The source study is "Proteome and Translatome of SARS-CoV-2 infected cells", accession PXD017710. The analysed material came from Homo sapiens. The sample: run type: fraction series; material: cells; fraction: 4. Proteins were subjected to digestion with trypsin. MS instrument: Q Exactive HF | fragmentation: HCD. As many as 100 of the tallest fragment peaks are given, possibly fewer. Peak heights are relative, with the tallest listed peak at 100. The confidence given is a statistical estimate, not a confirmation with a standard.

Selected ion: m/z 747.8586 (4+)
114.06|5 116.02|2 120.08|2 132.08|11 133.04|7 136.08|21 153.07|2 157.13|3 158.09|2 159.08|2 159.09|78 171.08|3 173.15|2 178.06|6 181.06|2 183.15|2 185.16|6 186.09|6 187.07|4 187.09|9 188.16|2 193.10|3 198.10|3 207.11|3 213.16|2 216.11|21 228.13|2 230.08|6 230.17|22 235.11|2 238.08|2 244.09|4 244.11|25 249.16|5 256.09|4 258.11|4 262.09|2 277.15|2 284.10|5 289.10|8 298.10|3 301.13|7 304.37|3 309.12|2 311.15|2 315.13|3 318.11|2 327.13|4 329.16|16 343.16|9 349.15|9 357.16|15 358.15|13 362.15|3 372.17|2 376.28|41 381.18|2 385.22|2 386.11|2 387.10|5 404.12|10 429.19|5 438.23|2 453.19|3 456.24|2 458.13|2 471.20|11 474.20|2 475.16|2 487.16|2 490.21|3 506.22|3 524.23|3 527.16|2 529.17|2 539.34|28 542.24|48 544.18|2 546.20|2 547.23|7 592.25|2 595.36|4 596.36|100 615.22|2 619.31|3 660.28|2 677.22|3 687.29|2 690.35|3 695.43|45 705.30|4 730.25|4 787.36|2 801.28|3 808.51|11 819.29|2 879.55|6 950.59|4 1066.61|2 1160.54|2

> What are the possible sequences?
[+42.0106]-AGWNAYIDNLMADGTC[+57.0215]QDAAIVGYK[+229.1629] [99%]

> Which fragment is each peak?
376.28 -> y1 +K[+229.1629], 539.34 -> y2 +Y, 596.36 -> y3 +G, 695.43 -> y4 +V, 808.51 -> y5 +I, 879.55 -> y6 +A, 950.59 -> y7 +A, 114.06 -> b1 +[+42.0106]-A, 171.08 -> b2 +G, 357.16 -> b3 +W, 471.20 -> b4 +N, 542.24 -> b5 +A, 705.30 -> b6 +Y, 1160.54 -> b10, 153.07 -> b2-H2O, 453.19 -> b4-H2O, 524.23 -> b5-H2O, 687.29 -> b6-H2O, 329.16 -> a3, 158.09 -> int(NA-CO), 159.08 -> int(GT), 185.16 -> int(IV-CO), 186.09 -> int(NA), 187.07 -> int(AD), 207.11 -> int(AY-CO), 213.16 -> int(IV), 216.11 -> int(GW-CO), 228.13 -> int(NL), 230.08 -> int(DN), 235.11 -> int(AY), 244.09 -> int(QD), 244.11 -> int(GW), 249.16 -> int(YI-CO), 258.11 -> int(DAA), 262.09 -> int(TC[+57.0215]), 277.15 -> int(YI), 289.10 -> int(C[+57.0215]Q), 301.13 -> int(WN), 315.13 -> int(QDA), 318.11 -> int(MAD), 343.16 -> int(IDN), 349.15 -> int(NAY), 358.15 -> int(GWN), 372.17 -> int(WNA), 404.12 -> int(C[+57.0215]QD), 429.19 -> int(GWNA), 456.24 -> int(IDNL), 474.20 -> int(DNLM), 475.16 -> int(C[+57.0215]QDA), 506.22 -> int(YIDN), 133.04 -> Imm-C(cam), 136.08 -> Imm-Y, 159.09 -> Imm-W, 230.17 -> intact tag